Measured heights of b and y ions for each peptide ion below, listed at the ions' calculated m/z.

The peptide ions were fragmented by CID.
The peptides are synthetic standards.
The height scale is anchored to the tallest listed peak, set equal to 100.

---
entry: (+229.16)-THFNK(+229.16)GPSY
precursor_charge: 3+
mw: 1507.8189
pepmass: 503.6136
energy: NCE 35
peak_mz: [182.081, 234.642, 269.113, 308.176, 331.218, 365.198, 366.166, 423.187, 447.748, 468.277, 521.282, 543.827, 572.337, 589.811, 615.345, 620.864, 664.380, 729.388, 780.445, 894.488]
relInt: [4, 6, 8, 16, 8, 46, 42, 28, 10, 100, 18, 96, 76, 4, 14, 2, 12, 6, 30, 16]
label: ["y1+", "b2++", "y2+", "b3++", "b1+", "b4++", "y3+", "y4+", "y6++", "b2+", "y7++", "b5++", "b6++", "y8++", "b3+", "b7++", "b8++", "b4+", "y5+", "y6+"]

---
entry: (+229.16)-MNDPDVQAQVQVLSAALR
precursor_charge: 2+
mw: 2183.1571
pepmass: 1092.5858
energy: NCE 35
peak_mz: [361.211, 430.277, 475.254, 517.309, 590.281, 630.393, 687.333, 691.909, 729.462, 797.949, 802.360, 857.520, 901.429, 912.484, 956.589, 1029.487, 1084.647, 1100.524, 1155.684, 1228.583, 1283.743, 1327.651, 1382.811, 1455.710, 1554.778, 1594.891, 1667.862, 1709.918, 1823.961]
relInt: [5, 2, 11, 5, 100, 8, 2, 7, 5, 2, 31, 7, 8, 2, 19, 12, 2, 2, 11, 7, 11, 6, 37, 4, 4, 98, 2, 4, 2]
label: ["b1+", "y4+", "b2+", "y5+", "b3+", "y6+", "b4+", "y13++", "y7+", "y15++", "b5+", "y8+", "b6+", "y17++", "y9+", "b7+", "y10+", "b8+", "y11+", "b9+", "y12+", "b10+", "y13+", "b11+", "b12+", "y15+", "b13+", "y16+", "y17+"]

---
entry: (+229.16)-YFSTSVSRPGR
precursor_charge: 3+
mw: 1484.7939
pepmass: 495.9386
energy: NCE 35
peak_mz: [165.100, 175.119, 232.140, 243.151, 286.667, 329.193, 336.201, 379.717, 393.234, 430.241, 473.757, 485.294, 540.302, 547.291, 572.326, 579.311, 627.334, 656.348, 671.395, 728.382, 758.427, 815.414, 859.474, 914.482, 946.506, 1001.514, 1093.575]
relInt: [4, 27, 5, 4, 6, 94, 11, 17, 21, 12, 33, 33, 36, 55, 20, 100, 39, 92, 6, 31, 5, 56, 1, 8, 2, 6, 1]
label: ["y3++", "y1+", "y2+", "y4++", "y5++", "y3+", "y6++", "y7++", "b1+", "y8++", "y9++", "y4+", "b2+", "y10++", "y5+", "b8++", "b3+", "b10++", "y6+", "b4+", "y7+", "b5+", "y8+", "b6+", "y9+", "b7+", "y10+"]

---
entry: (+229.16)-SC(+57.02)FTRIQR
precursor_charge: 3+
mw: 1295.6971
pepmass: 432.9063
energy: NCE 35
peak_mz: [175.119, 208.634, 286.685, 303.178, 317.202, 337.209, 410.743, 416.262, 441.229, 477.233, 490.758, 497.771, 561.800, 572.363, 624.301, 725.349]
relInt: [22, 1, 6, 16, 8, 5, 25, 39, 25, 35, 7, 15, 100, 18, 22, 5]
label: ["y1+", "y3++", "y4++", "y2+", "b1+", "y5++", "y6++", "y3+", "b5++", "b2+", "y7++", "b6++", "b7++", "y4+", "b3+", "b4+"]

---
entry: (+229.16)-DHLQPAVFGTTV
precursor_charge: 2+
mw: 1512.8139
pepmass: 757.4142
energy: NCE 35
peak_mz: [320.182, 345.197, 446.248, 482.256, 495.782, 524.271, 569.316, 595.340, 597.827, 623.340, 648.351, 698.875, 723.399, 791.430, 820.451, 891.489, 919.488, 990.557, 1032.572, 1137.625, 1169.631, 1194.647, 1295.695]
relInt: [1, 2, 20, 14, 45, 22, 27, 12, 28, 5, 21, 15, 100, 49, 1, 15, 6, 83, 2, 15, 1, 5, 1]
label: ["y3+", "b1+", "b6++", "b2+", "b7++", "y5+", "b8++", "b3+", "b9++", "y6+", "b10++", "b11++", "b4+", "y8+", "b5+", "b6+", "y9+", "b7+", "y10+", "b8+", "y11+", "b9+", "b10+"]

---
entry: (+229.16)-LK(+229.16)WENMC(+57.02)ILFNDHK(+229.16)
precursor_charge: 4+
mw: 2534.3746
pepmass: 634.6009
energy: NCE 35
peak_mz: [248.140, 257.171, 297.163, 314.684, 343.254, 350.760, 371.706, 376.276, 443.799, 445.240, 501.782, 507.590, 508.321, 513.335, 550.604, 558.324, 565.342, 612.631, 628.362, 700.512, 703.860, 710.878, 720.709, 731.716, 742.405, 760.881, 767.420, 823.962, 825.402, 886.591, 889.473, 897.496, 918.442, 954.517, 1002.557, 1012.031, 1015.634, 1115.641]
relInt: [3, 20, 4, 5, 3, 5, 9, 40, 5, 16, 8, 2, 18, 47, 3, 4, 38, 15, 4, 4, 2, 94, 20, 6, 22, 4, 100, 90, 24, 2, 17, 16, 3, 14, 5, 35, 1, 1]
label: ["y4+++", "y2++", "y5+++", "y3++", "b1+", "b2++", "y4++", "y1+", "b3++", "y5++", "y6++", "y10+++", "b4++", "y2+", "y11+++", "y7++", "b5++", "y12+++", "y3+", "b2+", "y9++", "b7++", "b13+++", "y13+++", "y4+", "y10++", "b8++", "b9++", "y11++", "b3+", "y5+", "b10++", "y12++", "b11++", "y6+", "b12++", "b4+", "y7+"]

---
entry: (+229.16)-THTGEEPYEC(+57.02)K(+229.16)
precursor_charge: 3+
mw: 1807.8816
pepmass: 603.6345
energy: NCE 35
peak_mz: [234.642, 268.657, 285.166, 313.677, 331.218, 333.178, 376.276, 378.198, 414.710, 442.719, 463.236, 468.277, 491.246, 527.757, 536.306, 569.324, 572.777, 592.279, 626.346, 637.299, 665.349, 671.313, 717.314, 755.389, 828.412, 884.431, 925.465, 1054.508, 1144.547, 1273.590]
relInt: [2, 2, 2, 3, 1, 2, 24, 19, 4, 48, 100, 11, 46, 5, 63, 6, 46, 15, 2, 64, 51, 6, 18, 16, 16, 82, 39, 2, 2, 1]
label: ["b2++", "y2++", "b3++", "b4++", "b1+", "y3++", "y1+", "b5++", "y4++", "b6++", "y5++", "b2+", "b7++", "y6++", "y2+", "b3+", "b8++", "y7++", "b4+", "b9++", "y3+", "y9++", "b10++", "b5+", "y4+", "b6+", "y5+", "y6+", "b8+", "b9+"]

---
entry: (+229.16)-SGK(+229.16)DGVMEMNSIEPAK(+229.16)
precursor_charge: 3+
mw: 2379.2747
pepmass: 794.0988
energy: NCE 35
peak_mz: [317.202, 376.276, 423.758, 447.313, 452.269, 501.803, 544.366, 567.323, 631.844, 673.408, 689.849, 697.365, 731.482, 739.383, 754.386, 767.894, 786.492, 797.902, 825.407, 846.509, 854.444, 873.524, 918.965, 967.492, 987.567, 1002.598, 1004.036, 1032.547, 1118.608, 1133.639, 1262.682, 1378.691, 1393.722, 1534.781]
relInt: [1, 14, 30, 4, 1, 6, 67, 6, 28, 29, 2, 14, 8, 1, 30, 1, 11, 11, 1, 14, 32, 10, 100, 3, 8, 6, 6, 3, 5, 2, 2, 1, 2, 6]
label: ["b1+", "y1+", "b4++", "y2+", "b5++", "b6++", "y3+", "b7++", "b8++", "y4+", "y10++", "b9++", "b3+", "y11++", "b10++", "y12++", "y5+", "b11++", "y13++", "b4+", "b12++", "y6+", "b13++", "b14++", "y7+", "b6+", "y14++", "y15++", "y8+", "b7+", "b8+", "y10+", "b9+", "y12+"]

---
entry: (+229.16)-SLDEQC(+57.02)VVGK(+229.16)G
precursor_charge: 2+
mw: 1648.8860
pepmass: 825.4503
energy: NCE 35
peak_mz: [317.202, 430.286, 433.297, 490.319, 545.313, 553.297, 589.387, 667.353, 674.356, 688.456, 802.414, 848.486, 962.445, 976.545, 1061.513, 1105.587, 1160.582, 1217.603, 1220.614, 1333.698]
relInt: [11, 10, 15, 50, 100, 2, 32, 2, 23, 12, 19, 14, 11, 11, 15, 37, 18, 3, 6, 3]
label: ["b1+", "b2+", "y2+", "y3+", "b3+", "y8++", "y4+", "y10++", "b4+", "y5+", "b5+", "y6+", "b6+", "y7+", "b7+", "y8+", "b8+", "b9+", "y9+", "y10+"]

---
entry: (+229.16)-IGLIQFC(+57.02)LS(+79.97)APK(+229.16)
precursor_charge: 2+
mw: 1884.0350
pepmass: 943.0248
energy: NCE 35
peak_mz: [343.254, 376.276, 400.276, 473.328, 513.360, 544.366, 566.277, 626.444, 630.306, 686.849, 711.364, 743.391, 754.502, 771.901, 824.448, 901.571, 984.479, 1061.602, 1131.547, 1174.686, 1259.606, 1341.684, 1372.690, 1412.721, 1485.774, 1509.774, 1542.795]
relInt: [12, 59, 12, 100, 43, 57, 2, 59, 3, 6, 10, 5, 67, 10, 9, 58, 4, 29, 14, 42, 2, 2, 7, 8, 4, 4, 10]
label: ["b1+", "y1+", "b2+", "y2+", "b3+", "y3+", "y7++", "b4+", "y8++", "y9++", "y4+", "y10++", "b5+", "y11++", "y5+", "b6+", "y6+", "b7+", "y7+", "b8+", "y8+", "b9+", "y9+", "b10+", "y10+", "b11+", "y11+"]